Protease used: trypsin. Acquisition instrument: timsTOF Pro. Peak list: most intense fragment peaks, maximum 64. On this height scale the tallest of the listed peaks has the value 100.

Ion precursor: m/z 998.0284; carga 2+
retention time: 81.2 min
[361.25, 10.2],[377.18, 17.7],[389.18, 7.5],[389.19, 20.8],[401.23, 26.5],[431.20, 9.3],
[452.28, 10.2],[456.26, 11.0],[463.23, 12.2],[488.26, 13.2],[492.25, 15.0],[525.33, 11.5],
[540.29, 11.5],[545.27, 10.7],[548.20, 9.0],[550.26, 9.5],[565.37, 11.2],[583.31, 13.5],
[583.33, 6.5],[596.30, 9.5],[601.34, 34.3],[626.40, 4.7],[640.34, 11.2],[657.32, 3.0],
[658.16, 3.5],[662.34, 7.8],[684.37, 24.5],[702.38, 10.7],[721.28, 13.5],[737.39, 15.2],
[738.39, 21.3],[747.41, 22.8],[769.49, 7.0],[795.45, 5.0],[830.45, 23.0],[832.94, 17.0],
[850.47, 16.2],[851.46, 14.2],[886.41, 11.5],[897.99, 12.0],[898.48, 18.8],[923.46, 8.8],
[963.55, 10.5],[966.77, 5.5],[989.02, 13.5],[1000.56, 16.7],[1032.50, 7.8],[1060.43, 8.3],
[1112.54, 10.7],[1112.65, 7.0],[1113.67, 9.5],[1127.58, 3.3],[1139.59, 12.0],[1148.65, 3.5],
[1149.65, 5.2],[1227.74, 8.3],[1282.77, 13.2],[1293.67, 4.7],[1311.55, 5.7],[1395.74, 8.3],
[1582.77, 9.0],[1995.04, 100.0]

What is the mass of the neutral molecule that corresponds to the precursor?
A neutral mass of 1994.042 Da follows from (m/z − 1.00728) × 2.

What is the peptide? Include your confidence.
SLMGLVTQDSILFNDTIK, 0.99

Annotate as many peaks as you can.
m/z 361.25: y3
m/z 737.39: y6
m/z 850.47: y7
m/z 963.55: y8
m/z 583.31: y10²⁺
m/z 1293.67: y11
m/z 747.41: y13²⁺
m/z 389.18: b4
m/z 601.34: b6
m/z 702.38: b7
m/z 830.45: b8
m/z 1032.50: b10
m/z 738.39: y13-H2O²⁺
m/z 583.33: b6-H2O
m/z 684.37: b7-H2O
m/z 1127.58: b11-H2O
m/z 989.02: p-H2O²⁺
m/z 1995.04: p

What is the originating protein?
ATP-binding cassette, subfamily B, MsbA (SAMN05444388_10396, A0A1M5KJ47), residues 444 to 461; number of other genes with the same peptide: 1.

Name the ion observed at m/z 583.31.
m/z 583.31: y10²⁺, the last 10 residues (DSILFNDTIK), charge 2+.

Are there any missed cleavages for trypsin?
Zero missed sites.